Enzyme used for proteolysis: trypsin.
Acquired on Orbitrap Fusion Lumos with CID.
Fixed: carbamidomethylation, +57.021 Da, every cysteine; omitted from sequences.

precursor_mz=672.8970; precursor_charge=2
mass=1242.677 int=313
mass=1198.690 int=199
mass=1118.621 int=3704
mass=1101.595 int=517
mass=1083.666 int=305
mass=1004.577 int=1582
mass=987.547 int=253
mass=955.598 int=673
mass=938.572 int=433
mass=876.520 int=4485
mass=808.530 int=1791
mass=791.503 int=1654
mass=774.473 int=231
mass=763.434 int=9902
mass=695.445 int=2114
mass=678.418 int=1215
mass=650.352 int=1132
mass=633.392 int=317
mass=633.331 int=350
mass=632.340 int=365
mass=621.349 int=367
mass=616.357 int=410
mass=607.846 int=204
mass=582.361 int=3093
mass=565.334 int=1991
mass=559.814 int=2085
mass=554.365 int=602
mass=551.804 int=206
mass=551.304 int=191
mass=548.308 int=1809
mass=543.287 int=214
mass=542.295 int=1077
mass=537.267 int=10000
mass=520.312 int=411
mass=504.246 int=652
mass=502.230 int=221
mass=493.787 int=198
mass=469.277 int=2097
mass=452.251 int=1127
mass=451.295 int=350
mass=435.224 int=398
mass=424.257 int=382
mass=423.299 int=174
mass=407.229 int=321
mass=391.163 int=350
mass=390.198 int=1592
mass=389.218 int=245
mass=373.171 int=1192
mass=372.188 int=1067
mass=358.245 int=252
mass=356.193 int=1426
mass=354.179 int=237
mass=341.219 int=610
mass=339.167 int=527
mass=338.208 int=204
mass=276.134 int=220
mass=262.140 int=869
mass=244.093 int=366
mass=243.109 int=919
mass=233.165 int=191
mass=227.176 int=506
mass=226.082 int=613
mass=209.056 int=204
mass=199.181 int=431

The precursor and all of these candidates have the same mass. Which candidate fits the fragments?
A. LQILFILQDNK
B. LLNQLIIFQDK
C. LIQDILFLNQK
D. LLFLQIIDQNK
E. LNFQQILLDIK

Candidate B, LLNQLIIFQDK. A count of matched b and y ions gives 3 for A, 19 for B, 6 for C, 7 for D and 2 for E.

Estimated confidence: confident
Assignments: 199.181 = a2; 227.176 = b2; 243.109 = NQ internal; 244.093 = QD internal; 262.140 = y2; 276.134 = FQ internal; 341.219 = b3; 356.193 = LNQ internal; 372.188 = y3-H2O; 373.171 = y3-NH3; 389.218 = IFQ internal; 390.198 = y3; 391.163 = FQD internal; 452.251 = b4-NH3; 469.277 = b4; 493.787 = y8-H2O^2; 504.246 = IFQD internal; 537.267 = y4; 551.304 = y9-NH3^2; 551.804 = y9-NH3^2+i; 554.365 = a5; 559.814 = y9^2; 565.334 = b5-NH3; 582.361 = b5; 607.846 = y10-NH3^2; 616.357 = y10^2; 632.340 = y5-H2O; 633.331 = y5-NH3; 650.352 = y5; 678.418 = b6-NH3; 695.445 = b6; 763.434 = y6; 791.503 = b7-NH3; 808.530 = b7; 876.520 = y7; 938.572 = b8-NH3; 955.598 = b8; 987.547 = y8-NH3; 1004.577 = y8; 1083.666 = b9; 1101.595 = y9-NH3; 1118.621 = y9; 1198.690 = b10